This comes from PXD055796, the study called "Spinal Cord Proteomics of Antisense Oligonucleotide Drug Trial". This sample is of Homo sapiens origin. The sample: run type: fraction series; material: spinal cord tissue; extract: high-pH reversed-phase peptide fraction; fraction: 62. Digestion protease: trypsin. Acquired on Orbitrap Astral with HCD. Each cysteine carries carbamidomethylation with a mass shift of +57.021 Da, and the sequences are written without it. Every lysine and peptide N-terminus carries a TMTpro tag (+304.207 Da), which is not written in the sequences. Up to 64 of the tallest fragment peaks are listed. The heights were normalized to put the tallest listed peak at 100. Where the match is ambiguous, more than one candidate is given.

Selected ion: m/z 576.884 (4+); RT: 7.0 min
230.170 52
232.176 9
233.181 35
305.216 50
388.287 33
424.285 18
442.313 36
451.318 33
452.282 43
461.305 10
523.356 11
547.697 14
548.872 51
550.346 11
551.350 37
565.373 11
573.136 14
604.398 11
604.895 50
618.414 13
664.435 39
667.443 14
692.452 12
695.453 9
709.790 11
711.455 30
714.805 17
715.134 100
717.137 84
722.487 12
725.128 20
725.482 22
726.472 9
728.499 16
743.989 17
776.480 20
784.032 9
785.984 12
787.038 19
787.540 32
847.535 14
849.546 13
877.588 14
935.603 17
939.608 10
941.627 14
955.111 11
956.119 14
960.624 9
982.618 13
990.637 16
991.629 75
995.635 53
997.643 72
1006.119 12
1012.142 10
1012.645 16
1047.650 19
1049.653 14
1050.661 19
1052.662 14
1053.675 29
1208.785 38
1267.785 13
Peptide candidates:
1. FVIKPIDKK	almost certain, 99%
Modifications: only the fixed ones
Theoretical neutral mass: 2303.5087 Da
Share of listed intensity explained: 30%
Backbone bonds with an ion: 6 of 8
Annotated peaks:
m/z 305.216: tag ion
m/z 424.285: a1
m/z 442.313: y2 2+
m/z 451.318: y1
m/z 452.282: b1
m/z 523.356: a2
m/z 547.697: y6 3+
m/z 548.872: b4 2+
m/z 551.350: b2
m/z 604.895: y5 2+
m/z 618.414: y8 3+
m/z 664.435: b3
m/z 711.455: b7 2+
m/z 877.588: y7 2+
m/z 1208.785: y5